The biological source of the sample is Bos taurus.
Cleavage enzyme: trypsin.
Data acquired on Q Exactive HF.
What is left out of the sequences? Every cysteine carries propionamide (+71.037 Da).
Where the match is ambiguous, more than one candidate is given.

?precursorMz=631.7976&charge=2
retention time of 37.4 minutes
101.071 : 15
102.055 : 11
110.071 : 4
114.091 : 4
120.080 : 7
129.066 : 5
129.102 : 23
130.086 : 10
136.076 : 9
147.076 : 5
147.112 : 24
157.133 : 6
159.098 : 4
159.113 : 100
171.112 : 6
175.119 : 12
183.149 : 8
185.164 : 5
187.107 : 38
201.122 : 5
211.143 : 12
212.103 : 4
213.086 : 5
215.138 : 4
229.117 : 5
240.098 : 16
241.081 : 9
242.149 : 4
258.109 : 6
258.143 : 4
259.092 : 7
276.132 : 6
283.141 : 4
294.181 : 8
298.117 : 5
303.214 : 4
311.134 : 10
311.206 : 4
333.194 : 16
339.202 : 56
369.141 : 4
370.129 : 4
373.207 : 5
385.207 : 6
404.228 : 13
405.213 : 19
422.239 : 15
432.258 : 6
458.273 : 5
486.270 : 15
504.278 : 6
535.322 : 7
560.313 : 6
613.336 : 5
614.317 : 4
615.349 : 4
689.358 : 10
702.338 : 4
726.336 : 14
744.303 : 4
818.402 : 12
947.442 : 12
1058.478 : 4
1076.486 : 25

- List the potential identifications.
  SVEEEEQVWK
Estimated confidence: 99%

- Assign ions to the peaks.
  y1	147.112
y2	333.194
y3	432.258
y4	560.313
y5	689.358
y6	818.402
y7	947.442
y8	1076.486
b2	187.107
y1-18	129.102
y1-17	130.086
y8-18	1058.478
a2	159.113
immonium Q	101.071
immonium E	102.055

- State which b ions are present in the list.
  b2.

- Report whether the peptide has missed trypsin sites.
  No missed cleavages.

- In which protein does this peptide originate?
  Ribosome binding protein 1 (RRBP1, F1MDC1), residues 1297 to 1306.